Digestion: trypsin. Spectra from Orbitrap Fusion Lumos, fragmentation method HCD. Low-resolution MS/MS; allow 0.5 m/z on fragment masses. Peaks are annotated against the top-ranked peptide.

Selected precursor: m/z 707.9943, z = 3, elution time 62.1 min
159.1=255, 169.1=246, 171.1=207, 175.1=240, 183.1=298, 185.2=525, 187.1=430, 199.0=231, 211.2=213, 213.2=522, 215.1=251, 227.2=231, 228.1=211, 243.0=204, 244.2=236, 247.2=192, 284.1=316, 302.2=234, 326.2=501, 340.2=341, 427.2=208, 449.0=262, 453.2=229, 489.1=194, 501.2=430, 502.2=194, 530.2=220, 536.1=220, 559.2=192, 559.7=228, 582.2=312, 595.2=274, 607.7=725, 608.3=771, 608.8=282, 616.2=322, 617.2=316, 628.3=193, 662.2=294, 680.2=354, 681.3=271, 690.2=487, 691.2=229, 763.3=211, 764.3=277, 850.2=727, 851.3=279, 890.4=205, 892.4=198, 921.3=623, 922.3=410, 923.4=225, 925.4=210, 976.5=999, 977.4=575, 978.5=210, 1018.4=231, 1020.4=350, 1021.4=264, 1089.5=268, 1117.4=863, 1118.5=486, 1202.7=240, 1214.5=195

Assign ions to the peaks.
159.1	imm W
175.1	y1
302.2	b3
449.0	b4
501.2	y3
502.2	y3 iso1
530.2	b5-H2O
559.7	y9^2+
608.3	y10^2+
616.2	y4
680.2	b13^2+
763.3	y5
850.2	y6
851.3	y6 iso1
890.4	b8-H2O
921.3	y7
922.3	y7 iso1
1020.4	y8
1021.4	y8 iso1
1117.4	y9
1118.5	y9 iso1
1214.5	y10

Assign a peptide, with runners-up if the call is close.
  DSVM[Oxidation]VSWSPPVASFDYYR - secure

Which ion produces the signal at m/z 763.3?
That peak, m/z 763.3, is y5: the last 5 residues (FDYYR), charge 1+.